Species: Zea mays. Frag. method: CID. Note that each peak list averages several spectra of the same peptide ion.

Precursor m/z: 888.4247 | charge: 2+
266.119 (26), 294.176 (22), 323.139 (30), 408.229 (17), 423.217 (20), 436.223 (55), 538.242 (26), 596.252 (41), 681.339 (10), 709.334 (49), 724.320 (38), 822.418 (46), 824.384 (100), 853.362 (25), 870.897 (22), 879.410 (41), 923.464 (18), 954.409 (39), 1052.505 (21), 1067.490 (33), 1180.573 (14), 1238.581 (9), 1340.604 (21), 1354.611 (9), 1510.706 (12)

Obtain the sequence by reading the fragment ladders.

Precursor neutral mass is 1774.835 Da (m/z 888.4247, charge state 2+).

The y series goes from the C-terminus, and its starting value is water plus a proton (19.018):
y2 294.176: +275.158 = a gap consistent with F + K
y3 423.217: +129.041 = E
y4 538.242: +115.025 = D
y5 724.320: +186.078 = W
y6 853.362: +129.042 = E
y7 954.409: +101.047 = T
y8 1067.490: +113.081 = L/I
y9 1180.573: +113.083 = L/I
y(n) 1340.604: +160.031 = a gap consistent with C + G
y(n) 1510.706: +170.102 = a gap consistent with A + V, or G + L/I
From: last y ion; to: whole peptide (MH+); difference: 265.14 = a gap consistent with H + K, or H + Q

From the N-terminus, the b series, with one proton (1.007) as its origin:
b(n) 266.119: +265.112 = a gap consistent with H + Q
b(n) 323.139: +57.020 = G
b(n) 436.223: +113.084 = L/I
b(n) 596.252: +160.029 = a gap consistent with C + G
b(n) 709.334: +113.082 = L/I
b(n) 822.418: +113.084 = L/I
b(n) 923.464: +101.046 = T
b(n) 1052.505: +129.041 = E
b(n) 1238.581: +186.076 = W

That gives [265.112 Da]GL[160.029 Da]LLTEWDE[275.158 Da]; these steps do not settle the rest. L is written for L/I.

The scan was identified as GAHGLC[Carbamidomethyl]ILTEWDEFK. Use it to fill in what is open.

Gap 265.112 -> GAH (265.117)
Gap 160.029 -> C[Carbamidomethyl] (160.031)
Gap 275.158 -> FK (275.163)
Whole peptide: calculated 1774.835 Da, measured 1774.835.

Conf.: very strong
Assigned peaks: [(824.38, "y(13)++"), (436.22, "b(5)"), (709.33, "b(7)"), (822.42, "b(8)"), (879.41, "prec-H2O++"), (596.25, "b(6)"), (954.41, "y(7)"), (724.32, "y(5)"), (1067.49, "y(8)"), (323.14, "b(4)"), (266.12, "b(3)"), (538.24, "y(4)"), (853.36, "y(6)"), (294.18, "y(2)"), (1052.51, "b(10)"), (1340.60, "y(10)"), (423.22, "y(3)"), (923.46, "b(9)"), (408.23, "a(5)"), (1180.57, "y(9)"), (1510.71, "y(12)"), (681.34, "a(7)"), (1238.58, "b(11)")]